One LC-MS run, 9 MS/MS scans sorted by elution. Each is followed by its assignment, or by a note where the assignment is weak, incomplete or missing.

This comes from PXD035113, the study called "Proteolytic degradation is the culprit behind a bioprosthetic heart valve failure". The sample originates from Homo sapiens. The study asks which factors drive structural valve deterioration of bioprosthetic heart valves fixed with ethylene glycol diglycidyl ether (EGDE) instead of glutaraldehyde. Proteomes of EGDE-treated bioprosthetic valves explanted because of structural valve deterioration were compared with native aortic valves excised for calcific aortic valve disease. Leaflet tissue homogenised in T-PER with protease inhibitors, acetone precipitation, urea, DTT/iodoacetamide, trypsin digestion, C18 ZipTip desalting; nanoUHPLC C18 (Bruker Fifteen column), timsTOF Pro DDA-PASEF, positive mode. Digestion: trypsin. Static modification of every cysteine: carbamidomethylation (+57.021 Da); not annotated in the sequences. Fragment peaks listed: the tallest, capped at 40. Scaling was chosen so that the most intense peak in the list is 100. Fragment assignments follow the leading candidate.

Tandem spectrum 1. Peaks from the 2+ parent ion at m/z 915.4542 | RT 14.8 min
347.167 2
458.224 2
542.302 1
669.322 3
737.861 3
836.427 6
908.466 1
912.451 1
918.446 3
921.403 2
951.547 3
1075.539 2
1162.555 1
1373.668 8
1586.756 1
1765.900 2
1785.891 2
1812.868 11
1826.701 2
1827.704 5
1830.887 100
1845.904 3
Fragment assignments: nothing assigned
Assignment: not identified

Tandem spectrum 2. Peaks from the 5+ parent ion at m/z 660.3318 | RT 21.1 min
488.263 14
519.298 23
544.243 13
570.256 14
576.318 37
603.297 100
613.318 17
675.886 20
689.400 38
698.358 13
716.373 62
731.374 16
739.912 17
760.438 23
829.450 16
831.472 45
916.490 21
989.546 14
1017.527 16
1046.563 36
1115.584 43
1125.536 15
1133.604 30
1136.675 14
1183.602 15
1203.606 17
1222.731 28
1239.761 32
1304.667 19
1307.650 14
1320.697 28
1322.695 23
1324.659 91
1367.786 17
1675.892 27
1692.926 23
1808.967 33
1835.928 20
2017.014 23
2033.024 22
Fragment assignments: 488.263 -> y4, 698.358 -> y6 +LN(-nh3), 675.886 -> b12(2+), 739.912 -> b13(2+) +Q, 1675.892 -> b15-18, 1835.928 -> b16-18, 1017.527 -> b18-18(2+)
Assignment: KGHVLFRPTVSQQQSCPTCSTSLLN(-nh3)GHFK 0.25 / KGHVLFRPTVSQQQ(-nh3)SCPTCSTSLLNGHFK 0.15

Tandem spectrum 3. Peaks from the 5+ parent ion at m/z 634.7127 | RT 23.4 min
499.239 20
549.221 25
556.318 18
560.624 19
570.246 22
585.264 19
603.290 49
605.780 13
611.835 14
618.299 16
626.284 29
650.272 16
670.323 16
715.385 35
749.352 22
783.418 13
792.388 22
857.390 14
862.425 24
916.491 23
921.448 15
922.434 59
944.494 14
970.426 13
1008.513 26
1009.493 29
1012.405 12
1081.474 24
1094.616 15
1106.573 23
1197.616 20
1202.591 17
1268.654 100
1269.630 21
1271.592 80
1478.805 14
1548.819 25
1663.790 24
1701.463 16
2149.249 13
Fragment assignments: nothing assigned
Assignment: no reliable match

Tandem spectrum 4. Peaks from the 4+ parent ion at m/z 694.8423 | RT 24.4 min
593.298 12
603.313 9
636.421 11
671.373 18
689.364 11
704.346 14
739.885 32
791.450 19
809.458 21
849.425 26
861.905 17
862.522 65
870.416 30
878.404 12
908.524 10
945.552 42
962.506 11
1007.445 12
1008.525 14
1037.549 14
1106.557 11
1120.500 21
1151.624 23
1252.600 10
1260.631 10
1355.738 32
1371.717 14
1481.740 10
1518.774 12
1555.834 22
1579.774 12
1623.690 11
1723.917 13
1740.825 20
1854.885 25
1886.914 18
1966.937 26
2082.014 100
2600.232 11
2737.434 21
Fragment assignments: 1008.525 -> y8, 1260.631 -> y10 +HD, 704.346 -> y11(2+) +F, 1579.774 -> y13 +TA, 870.416 -> y14(2+) +C, 791.450 -> b7, 1037.549 -> b9 +VM(ox), 1106.557 -> y9-17, 861.905 -> y14-17(2+)
Assignment: LVRPEVD(-h2o)VM(ox)CTAFHDNEETFLKK 0.15 / LVRPE(-h2o)VDVM(ox)CTAFHDNEETFLKK 0.15 / LVRPEVDVM(ox)CT(-h2o)AFHDNEETFLKK 0.05

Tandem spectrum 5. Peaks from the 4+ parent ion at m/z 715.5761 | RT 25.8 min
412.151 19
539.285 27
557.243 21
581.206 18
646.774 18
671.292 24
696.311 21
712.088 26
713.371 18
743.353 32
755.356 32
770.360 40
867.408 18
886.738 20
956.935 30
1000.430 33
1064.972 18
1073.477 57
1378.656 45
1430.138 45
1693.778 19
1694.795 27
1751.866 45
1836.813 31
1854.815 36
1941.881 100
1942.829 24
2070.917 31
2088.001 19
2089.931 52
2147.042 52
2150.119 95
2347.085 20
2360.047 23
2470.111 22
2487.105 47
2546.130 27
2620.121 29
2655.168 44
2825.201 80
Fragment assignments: nothing assigned
Assignment: no reliable match

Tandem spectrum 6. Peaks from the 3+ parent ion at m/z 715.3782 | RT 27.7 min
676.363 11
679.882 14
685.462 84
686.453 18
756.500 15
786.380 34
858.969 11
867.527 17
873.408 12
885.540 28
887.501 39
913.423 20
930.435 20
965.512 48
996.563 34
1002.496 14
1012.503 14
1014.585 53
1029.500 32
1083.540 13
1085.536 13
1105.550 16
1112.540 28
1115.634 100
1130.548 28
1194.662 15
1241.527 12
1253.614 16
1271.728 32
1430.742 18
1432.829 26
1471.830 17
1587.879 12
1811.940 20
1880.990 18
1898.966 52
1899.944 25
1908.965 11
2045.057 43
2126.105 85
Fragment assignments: 685.462 -> y6, 756.500 -> y7 +A, 885.540 -> y8 +E, 1014.585 -> y9 +E, 1115.634 -> y10 +T, 1271.728 -> y12 +GV, 679.882 -> y13(2+) +S, 1471.830 -> y14 +L, 2045.057 -> y20, 786.380 -> b8, 873.408 -> b9 +S, 930.435 -> b10 +G, 1029.500 -> b11 +V, 1130.548 -> b12 +T, 867.527 -> y8-18, 1811.940 -> y18-17, 1112.540 -> b12-18
Assignment: VFS(-h2o)NGADLSGVTEEAPLKLSK 0.45 / VFSNGAD(-h2o)LSGVTEEAPLKLSK 0.40
Organism: Homo sapiens

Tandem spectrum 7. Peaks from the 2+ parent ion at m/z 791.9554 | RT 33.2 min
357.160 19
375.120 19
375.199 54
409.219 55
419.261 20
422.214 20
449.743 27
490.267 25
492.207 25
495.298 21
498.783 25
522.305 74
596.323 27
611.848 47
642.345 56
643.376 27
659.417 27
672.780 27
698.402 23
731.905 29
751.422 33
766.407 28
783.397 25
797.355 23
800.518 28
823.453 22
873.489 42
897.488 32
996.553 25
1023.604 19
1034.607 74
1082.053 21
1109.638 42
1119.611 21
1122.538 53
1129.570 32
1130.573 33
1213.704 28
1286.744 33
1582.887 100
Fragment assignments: nothing assigned
Assignment: unidentified

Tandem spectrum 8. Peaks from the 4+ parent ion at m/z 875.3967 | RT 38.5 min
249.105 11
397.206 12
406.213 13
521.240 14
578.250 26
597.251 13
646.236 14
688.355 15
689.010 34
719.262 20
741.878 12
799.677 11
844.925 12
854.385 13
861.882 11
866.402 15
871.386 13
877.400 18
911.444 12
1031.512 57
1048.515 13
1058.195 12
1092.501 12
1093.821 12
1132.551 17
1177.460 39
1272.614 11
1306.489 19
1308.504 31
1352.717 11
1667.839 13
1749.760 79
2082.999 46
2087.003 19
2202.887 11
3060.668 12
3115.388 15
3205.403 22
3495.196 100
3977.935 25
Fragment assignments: 406.213 -> y3 +VCK, 521.240 -> y4 +D, 1031.512 -> y19(2+), 1177.460 -> b10, 1306.489 -> b11 +E
Assignment: SHCIAEVENDEMPADLPSLAADFVESKDVCK plus a sodium ion in place of a proton (+21.982 Da), site not determined 0.40

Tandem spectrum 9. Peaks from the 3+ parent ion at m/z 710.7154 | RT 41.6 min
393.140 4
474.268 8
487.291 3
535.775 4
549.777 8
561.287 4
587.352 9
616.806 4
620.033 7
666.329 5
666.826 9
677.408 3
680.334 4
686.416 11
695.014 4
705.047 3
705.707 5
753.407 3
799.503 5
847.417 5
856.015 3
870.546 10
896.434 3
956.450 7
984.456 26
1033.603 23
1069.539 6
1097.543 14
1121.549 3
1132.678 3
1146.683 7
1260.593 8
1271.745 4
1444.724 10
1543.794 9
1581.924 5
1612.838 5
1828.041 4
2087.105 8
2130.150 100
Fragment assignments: 474.268 -> y4, 587.352 -> y5 +L, 686.416 -> y6 +V, 799.503 -> y7 +L, 870.546 -> y8 +A, 1033.603 -> y9 +Y, 1146.683 -> y10 +L, 1581.924 -> y14, 984.456 -> b8, 1097.543 -> b9 +L, 1260.593 -> b10 +Y, 666.329 -> b11(2+) +A, 1444.724 -> b12 +L, 1543.794 -> b13 +V, 393.140 -> a3, 1069.539 -> a9, 705.047 -> p-17(3+), 2130.150 -> p
Assignment: (carb)-DDFKGLQHLYALVLVNNK 0.35